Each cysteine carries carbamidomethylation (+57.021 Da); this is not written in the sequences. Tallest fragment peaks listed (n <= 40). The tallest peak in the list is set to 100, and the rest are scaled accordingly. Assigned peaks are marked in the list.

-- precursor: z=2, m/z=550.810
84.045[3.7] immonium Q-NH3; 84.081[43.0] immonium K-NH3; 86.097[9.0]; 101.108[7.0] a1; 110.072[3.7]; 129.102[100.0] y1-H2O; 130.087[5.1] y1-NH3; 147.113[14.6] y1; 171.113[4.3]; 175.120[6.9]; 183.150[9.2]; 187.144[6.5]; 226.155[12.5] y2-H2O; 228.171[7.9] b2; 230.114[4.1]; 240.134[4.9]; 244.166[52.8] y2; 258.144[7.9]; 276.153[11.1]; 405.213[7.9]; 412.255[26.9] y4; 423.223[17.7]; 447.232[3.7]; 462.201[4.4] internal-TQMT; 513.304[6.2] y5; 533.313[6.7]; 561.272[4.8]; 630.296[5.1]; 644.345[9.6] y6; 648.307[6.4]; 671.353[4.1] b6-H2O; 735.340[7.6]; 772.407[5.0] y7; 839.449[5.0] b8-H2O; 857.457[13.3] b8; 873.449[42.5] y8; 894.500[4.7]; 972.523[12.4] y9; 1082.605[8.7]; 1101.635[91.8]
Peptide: KVTQMTPAPK
Probability correct: 99%
Modified residues: none; Molecular formula: C48H85N13O14S; Calculated monoisotopic mass: 1099.6060 Da; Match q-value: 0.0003; Protein match: Large ribosomal subunit protein eL36B (RPL36B, O14455); Location: 16-25; Organism: Saccharomyces cerevisiae

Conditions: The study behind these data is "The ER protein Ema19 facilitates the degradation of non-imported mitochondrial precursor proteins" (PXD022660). Species in the dataset: Chlamydomonas reinhardtii and Saccharomyces cerevisiae. Sample conditions: material: cell lysate; medium: full medium with 2% glucose; extract: GFP-Trap co-immunoprecipitation, on-bead tryptic digest. Protease for the digest: trypsin. Instrument | Q Exactive HF. The software merged each recognised isotope cluster into one peak at charge 1.